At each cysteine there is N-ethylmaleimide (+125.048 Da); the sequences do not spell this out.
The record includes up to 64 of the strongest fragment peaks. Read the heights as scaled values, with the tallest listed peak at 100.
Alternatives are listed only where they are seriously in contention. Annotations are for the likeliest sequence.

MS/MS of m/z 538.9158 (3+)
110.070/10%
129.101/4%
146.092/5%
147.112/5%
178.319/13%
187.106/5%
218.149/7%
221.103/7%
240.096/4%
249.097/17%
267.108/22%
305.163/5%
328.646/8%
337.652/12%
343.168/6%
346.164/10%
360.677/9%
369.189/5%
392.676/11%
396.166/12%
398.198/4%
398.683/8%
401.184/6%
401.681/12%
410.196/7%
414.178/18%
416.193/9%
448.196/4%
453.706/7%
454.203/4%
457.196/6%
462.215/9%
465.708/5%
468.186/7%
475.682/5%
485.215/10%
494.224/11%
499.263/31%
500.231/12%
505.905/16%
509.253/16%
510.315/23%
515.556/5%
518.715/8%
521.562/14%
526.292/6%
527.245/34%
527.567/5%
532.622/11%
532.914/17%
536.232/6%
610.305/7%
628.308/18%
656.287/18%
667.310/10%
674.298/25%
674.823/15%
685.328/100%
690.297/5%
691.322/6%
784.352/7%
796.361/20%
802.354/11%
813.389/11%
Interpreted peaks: 147.112 = y(1)+, 218.149 = y(2)+, 499.263 = y(5)+, 628.308 = y(6)+, 685.328 = y(7)+, 343.168 = y(7)++, 813.389 = y(8)+, 674.823 = y(12)++, 267.108 = b(2)+, 414.178 = b(3)+, 674.298 = b(5)+, 337.652 = b(5)++, 802.354 = b(6)+, 401.681 = b(6)++, 465.708 = b(7)++, 494.224 = b(8)++, 129.101 = y(1)-H2O+, 610.305 = y(6)-H2O+, 667.310 = y(7)-H2O+, 796.361 = y(8)-NH3+, 398.198 = y(8)-H2O++, 398.683 = y(8)-NH3++, 462.215 = y(9)-H2O++, 536.232 = y(10)-NH3++, 249.097 = b(2)-H2O+, 396.166 = b(3)-H2O+, 509.253 = b(4)-H2O+, 656.287 = b(5)-H2O+, 328.646 = b(5)-H2O++, 784.352 = b(6)-H2O+, 392.676 = b(6)-H2O++, 457.196 = b(7)-NH3++, 485.215 = b(8)-H2O++, 690.297 = b(12)-H2O++, 532.914 = parent-H2O+++, 110.070 = H immonium
Peptide call: EHFLM(+15.99)QQGEGSHAK
Conf.: near certain
Formula: C68H103N21O23S | Precursor mass error: -0.0 ppm | Intensity explained: 67% | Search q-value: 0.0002 | Neutral mass: 1613.726 Da | Residues whose order the peaks leave open: E1-H2, L4-M5, G10-H12

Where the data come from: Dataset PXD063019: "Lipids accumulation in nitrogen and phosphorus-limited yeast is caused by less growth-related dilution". Organisms in this study: Yarrowia lipolytica and Rhodotorula toruloides. Experimental condition: strain: IFO0880; material: cells; method: label-free data-dependent acquisition, Orbitrap Fusion Lumos. Digestion protease: trypsin. Fragmentation technique: HCD.